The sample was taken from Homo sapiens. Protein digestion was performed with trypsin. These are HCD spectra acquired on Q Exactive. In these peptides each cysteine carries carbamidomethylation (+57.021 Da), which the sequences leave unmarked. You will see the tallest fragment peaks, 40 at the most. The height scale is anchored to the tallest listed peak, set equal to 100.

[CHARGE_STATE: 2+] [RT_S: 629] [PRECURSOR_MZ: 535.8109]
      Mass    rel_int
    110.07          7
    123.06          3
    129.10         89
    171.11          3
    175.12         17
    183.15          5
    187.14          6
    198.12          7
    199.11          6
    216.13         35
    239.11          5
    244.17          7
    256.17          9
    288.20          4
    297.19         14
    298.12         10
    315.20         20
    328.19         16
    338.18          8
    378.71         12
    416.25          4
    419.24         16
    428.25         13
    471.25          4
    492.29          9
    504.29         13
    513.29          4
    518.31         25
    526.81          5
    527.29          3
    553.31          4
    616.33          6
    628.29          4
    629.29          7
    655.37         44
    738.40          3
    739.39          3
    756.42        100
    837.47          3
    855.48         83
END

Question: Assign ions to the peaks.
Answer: 756.42 = y6 | 855.48 = y7 | 655.37 = y5 | 216.13 = b2 | 518.31 = y4 | 315.20 = b3 | 175.12 = y1 | 328.19 = y5 2+ | 419.24 = y3 | 297.19 = b3-H2O | 428.25 = y7 2+ | 378.71 = y6 2+ | 492.29 = y8 2+ | 338.18 = VTH internal | 198.12 = b2-H2O | 110.07 = imm. H | 199.11 = b2-NH3 | 526.81 = precursor-H2O 2+ | 239.11 = TH internal | 416.25 = b4 | 553.31 = b5 | 288.20 = y2 | 527.29 = precursor-NH3 2+ | 738.40 = y6-H2O | 739.39 = y6-NH3 | 837.47 = y7-H2O

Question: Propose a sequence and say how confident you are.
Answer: SKVTHVMIR
Est. probability: 99%

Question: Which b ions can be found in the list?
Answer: b2, b3, b4 and b5.

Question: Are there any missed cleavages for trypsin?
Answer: 1, namely after K2.

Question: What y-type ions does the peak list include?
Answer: y1, y2, y3, y4, y5, y6, y7 and y8.